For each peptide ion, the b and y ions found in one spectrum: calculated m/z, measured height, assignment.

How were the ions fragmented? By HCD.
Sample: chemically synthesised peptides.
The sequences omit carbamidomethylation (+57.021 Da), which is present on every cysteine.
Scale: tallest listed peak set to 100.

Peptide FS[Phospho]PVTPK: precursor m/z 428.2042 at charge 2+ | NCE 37
147.1128/18.0 y1
244.1656/100.0 y2
271.1708/5.0 y5 2+
315.0740/5.0 b2
345.2133/32.0 y3
444.2816/9.0 y4
541.3344/12.0 y5

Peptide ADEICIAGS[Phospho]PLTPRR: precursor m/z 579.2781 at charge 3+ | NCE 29
175.1190/15.0 y1
187.0713/71.0 b2
316.1139/100.0 b3
370.2323/34.0 y6 2+
428.2728/35.0 y3
429.1980/21.0 b4
482.2422/12.0 y8 2+
517.7608/50.0 y9 2+
529.3205/7.0 y4
574.3028/36.0 y10 2+
589.2286/12.0 b5
654.3181/90.0 y11 2+
710.8602/25.0 y12 2+
739.4573/20.0 y6
775.3815/11.0 y13 2+

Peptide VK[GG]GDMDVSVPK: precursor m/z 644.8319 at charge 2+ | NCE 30
147.1128/9.0 y1
244.1656/100.0 y2
342.2136/15.0 b2
343.2340/4.0 y3
399.2350/2.0 b3
430.2025/2.0 b7 2+
430.2660/6.0 y4
473.7186/2.0 b8 2+
514.2620/5.0 b4
529.3344/8.0 y5
595.2977/37.0 y10 2+
760.3294/11.0 b6
775.4019/6.0 y7
890.4288/5.0 y8
946.4299/15.0 b8
947.4503/83.0 y9
1045.4983/21.0 b9
1189.5881/3.0 y10

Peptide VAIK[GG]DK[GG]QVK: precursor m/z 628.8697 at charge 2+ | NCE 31
147.1128/23.0 y1
171.1128/37.0 b2
246.1812/14.0 y2
284.1969/8.0 b3
374.2398/7.0 y3
487.2749/46.0 y6 2+
526.3348/8.0 b4
543.8170/97.0 y7 2+
579.3355/43.0 y8 2+
616.3777/32.0 y4
641.3617/6.0 b5
731.4046/75.0 y5
883.4996/6.0 b6
973.5425/100.0 y6
1011.5582/13.0 b7
1086.6266/43.0 y7
1110.6266/12.0 b8
1157.6637/12.0 y8

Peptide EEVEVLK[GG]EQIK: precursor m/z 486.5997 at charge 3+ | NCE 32
147.1128/41.0 y1
259.0925/100.0 b2
260.1969/8.0 y2
358.1609/19.0 b3
388.2554/8.0 y3
436.7636/20.0 y6 2+
486.2979/28.0 y7 2+
487.2035/10.0 b4
517.2980/25.0 y4
550.8192/14.0 y8 2+
586.2719/7.0 b5
600.3533/7.0 y9 2+
759.4359/88.0 y5
872.5200/79.0 y6
971.5884/31.0 y7
1100.6310/7.0 y8

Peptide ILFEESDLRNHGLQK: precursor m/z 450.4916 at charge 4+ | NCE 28
147.1128/5.0 y1
227.1754/23.0 b2
275.1714/4.0 y2
322.5262/9.0 y8 3+
388.2554/1.0 y3
389.8792/1.0 y10 3+
445.2769/6.0 y4
483.2856/32.0 y8 2+
524.9304/34.0 y13 3+
540.7991/4.0 y9 2+
562.6251/4.0 y14 3+
584.3151/23.0 y10 2+
648.8364/100.0 y11 2+
713.3577/90.0 y12 2+
786.8919/23.0 y13 2+

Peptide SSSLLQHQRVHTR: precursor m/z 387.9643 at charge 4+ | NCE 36
175.0713/21.0 b2
175.1190/51.0 y1
276.1666/15.0 y2
311.8424/5.0 y7 3+
334.7012/4.0 y5 2+
392.2232/5.0 y9 3+
398.7305/18.0 y6 2+
413.2256/18.0 y3
441.2274/6.0 b8 2+
467.2599/62.0 y7 2+
512.2939/20.0 y4
531.2892/57.0 y8 2+
587.8312/100.0 y9 2+
644.3733/20.0 y10 2+
687.8893/5.0 y11 2+